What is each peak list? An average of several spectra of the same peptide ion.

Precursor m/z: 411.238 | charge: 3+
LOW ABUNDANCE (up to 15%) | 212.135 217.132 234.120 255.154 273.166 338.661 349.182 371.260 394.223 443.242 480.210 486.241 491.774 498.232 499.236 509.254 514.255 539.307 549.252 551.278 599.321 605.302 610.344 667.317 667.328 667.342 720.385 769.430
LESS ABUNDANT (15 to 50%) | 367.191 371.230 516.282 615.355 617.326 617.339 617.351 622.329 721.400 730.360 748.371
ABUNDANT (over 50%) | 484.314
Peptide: LHPPATMLVPR
How sure: high
Modifications: none
Stretches of unproven order: L1-P4, V9-R11
Peaks accounted for: 367.191 is int PPAT; 371.230 is y3; 394.223 is y7^2; 484.314 is y4; 498.232 is int PPATM; 514.255 is int PATML; 516.282 is b5; 551.278 is y10-17^2; 599.321 is b6-18; 615.355 is y5; 617.339 is b6; 730.360 is b7-18; 748.371 is b7; 769.430 is y7-18

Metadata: Organism: Zea mays. Fragmentation = CID.